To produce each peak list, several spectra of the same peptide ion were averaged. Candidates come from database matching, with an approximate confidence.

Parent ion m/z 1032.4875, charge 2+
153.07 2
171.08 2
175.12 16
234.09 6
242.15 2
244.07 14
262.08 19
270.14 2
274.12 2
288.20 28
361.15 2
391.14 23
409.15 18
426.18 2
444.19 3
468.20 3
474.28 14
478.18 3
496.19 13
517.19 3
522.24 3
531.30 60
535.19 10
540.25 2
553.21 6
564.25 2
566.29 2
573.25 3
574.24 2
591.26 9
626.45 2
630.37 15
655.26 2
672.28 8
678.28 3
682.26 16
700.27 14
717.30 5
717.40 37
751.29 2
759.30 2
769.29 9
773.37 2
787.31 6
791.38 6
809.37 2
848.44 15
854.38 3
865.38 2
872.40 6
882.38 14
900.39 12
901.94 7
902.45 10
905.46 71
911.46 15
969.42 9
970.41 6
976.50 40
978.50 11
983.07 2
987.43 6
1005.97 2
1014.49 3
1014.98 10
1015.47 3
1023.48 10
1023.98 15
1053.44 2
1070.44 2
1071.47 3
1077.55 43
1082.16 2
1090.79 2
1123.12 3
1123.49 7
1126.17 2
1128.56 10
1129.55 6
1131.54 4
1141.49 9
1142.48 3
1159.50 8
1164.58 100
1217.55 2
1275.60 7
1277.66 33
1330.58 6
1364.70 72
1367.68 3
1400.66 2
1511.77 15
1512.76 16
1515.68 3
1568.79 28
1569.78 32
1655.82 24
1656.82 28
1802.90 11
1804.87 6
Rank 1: C[Carbamidomethyl]TFSGFSLSTAGMSVGWIR (99%)
Modified residues: carbamidomethylation on C1
Molecular formula: C91H138N24O27S2
Intensity explained: 84%
Bonds covered: 17 of 18
Residues whose order the peaks leave open: C1-T2
Interpreted peaks: 175.12 (y1), 288.20 (y2), 474.28 (y3), 531.30 (y4), 630.37 (y5), 717.40 (y6), 848.44 (y7), 905.46 (y8), 976.50 (y9), 1077.55 (y10), 1164.58 (y11), 1277.66 (y12), 1364.70 (y13), 1511.77 (y14), 1568.79 (y15), 1655.82 (y16), 1802.90 (y17), 901.94 (y17++), 262.08 (b2), 409.15 (b3), 496.19 (b4), 553.21 (b5), 700.27 (b6), 787.31 (b7), 900.39 (b8), 987.43 (b9), 1159.50 (b11), 244.07 (b2-H2O), 391.14 (b3-H2O), 478.18 (b4-H2O), 535.19 (b5-H2O), 682.26 (b6-H2O), 769.29 (b7-H2O), 882.38 (b8-H2O), 969.42 (b9-H2O), 1141.49 (b11-H2O), 234.09 (a2), 468.20 (a4), 672.28 (a6), 759.30 (a7), 872.40 (a8), 1023.48 (parent-H2O++), 1023.98 (parent-NH3++), 361.15 (int. TAGM), 902.45 (y17++ 13C), 970.41 (b9-H2O 13C), 1142.48 (b11-H2O 13C), 1512.76 (y14 13C), 1569.78 (y15 13C), 1656.82 (y16 13C)

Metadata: Fragmentation method: HCD.